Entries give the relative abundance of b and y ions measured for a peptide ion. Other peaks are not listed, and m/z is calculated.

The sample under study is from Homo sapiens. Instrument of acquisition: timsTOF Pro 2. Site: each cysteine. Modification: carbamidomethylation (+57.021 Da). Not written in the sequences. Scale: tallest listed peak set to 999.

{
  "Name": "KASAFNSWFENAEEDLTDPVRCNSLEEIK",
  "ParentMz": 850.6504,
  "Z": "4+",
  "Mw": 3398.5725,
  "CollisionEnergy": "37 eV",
  "mz": [389.239,446.719,505.277,518.282,520.253,574.790,584.775,619.320,641.796,672.851,677.315,706.352,718.398,730.364,741.836,780.888,806.357,837.430,863.871,892.431,894.943,959.465,970.937,1023.986,1028.450,1039.500,1059.505,1116.526,1168.542,1181.047,1254.582,1282.585,1344.694,1353.622,1611.707],
  "y": [196,578,641,427,167,635,722,289,543,670,445,999,456,947,664,808,399,739,491,462,762,838,502,878,69,508,600,641,687,641,485,358,191,525,427],
  "assignment": ["y3","b8++","b5","y4","b9++","y9++","b10++","b6","b11++","y11++","b12++","b7","y6","y12++","b13++","y13++","b14++","y14++","b15++","b8","y15++","y16++","b17++","y17++","b18++","b9","y18++","y19++","b10","y20++","y21++","b11","y11","b12","b14"]
}

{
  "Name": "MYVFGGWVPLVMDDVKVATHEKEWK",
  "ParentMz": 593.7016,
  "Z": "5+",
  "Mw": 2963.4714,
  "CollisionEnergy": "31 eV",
  "mz": [333.192,514.762,841.370,907.959,964.501,1013.027],
  "y": [538,999,377,419,950,789],
  "assignment": ["y2","y8++","b7","y15++","y16++","y17++"]
}

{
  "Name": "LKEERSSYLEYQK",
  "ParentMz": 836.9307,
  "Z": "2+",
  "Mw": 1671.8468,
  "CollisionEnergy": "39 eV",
  "mz": [438.235,500.271,680.361,830.437,1235.627],
  "y": [999,947,448,812,583],
  "assignment": ["y3","b4","y5","b7","b10"]
}

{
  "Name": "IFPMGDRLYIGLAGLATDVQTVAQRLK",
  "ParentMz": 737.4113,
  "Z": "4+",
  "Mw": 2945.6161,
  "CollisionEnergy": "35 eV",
  "mz": [261.160,416.298,472.288,521.822,544.357,579.336,615.394,629.859,665.378,714.462,721.920,750.431,785.949,815.510,871.002,943.568,1002.535,1157.664,1263.655,1329.749],
  "y": [709,544,659,260,310,500,340,999,654,395,420,719,495,320,544,555,245,270,410,265],
  "assignment": ["b2","y3","y8++","y9++","y4","y10++","y5","y11++","y12++","y6","y13++","y14++","y15++","y7","y17++","y8","b19++","y10","b11","y12"]
}

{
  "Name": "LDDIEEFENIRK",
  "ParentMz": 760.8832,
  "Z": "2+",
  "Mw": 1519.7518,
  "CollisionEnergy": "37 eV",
  "mz": [303.214,344.145,416.298,457.229,586.272,659.383,715.314,806.452,862.383,935.495,991.425,1064.537,1105.468,1177.621,1292.648,1407.675],
  "y": [563,994,414,999,542,324,579,319,345,919,53,659,367,351,266,207],
  "assignment": ["y2","b3","y3","b4","b5","y5","b6","y6","b7","y7","b8","y8","b9","y9","y10","y11"]
}

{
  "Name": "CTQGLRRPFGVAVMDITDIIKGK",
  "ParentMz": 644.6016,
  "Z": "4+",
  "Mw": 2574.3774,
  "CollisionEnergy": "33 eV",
  "mz": [332.229,337.216,444.282,445.313,558.397,567.315,587.301,636.835,672.354,673.424,721.888,774.472,787.408,844.922,887.556,901.464,951.987,1002.583,1009.501,1066.043,1122.585,1133.623],
  "y": [254,306,299,222,244,267,339,297,287,102,551,306,545,999,227,229,187,227,177,259,135,90],
  "assignment": ["y3","y6++","y8++","y4","y5","y10++","b10++","b11++","b12++","y6","b13++","y7","b14++","b15++","y8","b16++","b17++","y9","b18++","b19++","b20++","y10"]
}

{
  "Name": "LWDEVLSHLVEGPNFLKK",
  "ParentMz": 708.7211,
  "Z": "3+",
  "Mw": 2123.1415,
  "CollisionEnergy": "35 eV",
  "mz": [275.208,300.171,388.292,402.242,415.198,466.764,490.745,516.298,544.240,547.287,641.369,643.309,661.343,684.885,741.427,746.456,756.393,790.962,795.402,803.477,855.483,868.936,912.996,932.520,980.484,1006.036,1031.588,1093.568,1144.672,1192.636,1281.731,1321.679,1368.763],
  "y": [302,424,200,362,349,356,307,437,226,268,200,237,268,463,284,403,154,177,133,198,510,310,978,205,169,999,156,315,117,239,234,174,127],
  "assignment": ["y2","b2","y3","y7++","b3","y8++","b8++","y9++","b4","b9++","y11++","b5","b11++","y12++","y13++","y6","b6","y14++","b14++","y7","y15++","b15++","y16++","y8","b8","y17++","y9","b9","y10","b10","y11","b11","y12"]
}

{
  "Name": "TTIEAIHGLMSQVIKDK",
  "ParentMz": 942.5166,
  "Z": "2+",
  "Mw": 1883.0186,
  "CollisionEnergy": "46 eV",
  "mz": [262.140,390.235,503.319,516.266,602.387,629.350,730.446,766.409,936.515,948.518,1067.555,1118.624,1255.683,1439.804,1494.798],
  "y": [950,251,713,734,412,433,217,999,545,461,566,489,608,545,664],
  "assignment": ["y2","y3","y4","b5","y5","b6","y6","b7","b9","y8","b10","y10","y11","y13","b14"]
}

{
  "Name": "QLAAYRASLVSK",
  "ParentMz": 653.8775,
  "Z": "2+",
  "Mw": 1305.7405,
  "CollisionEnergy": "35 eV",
  "mz": [234.145,242.150,384.224,547.287,604.366,703.389,760.468,774.426,861.458,923.531,974.542,994.568,1065.605,1073.610,1160.642,1178.689],
  "y": [999,951,169,435,379,556,370,806,612,475,274,500,524,540,72,427],
  "assignment": ["y2","b2","b4","b5","y6","b6","y7","b7","b8","y8","b9","y9","y10","b10","b11","y11"]
}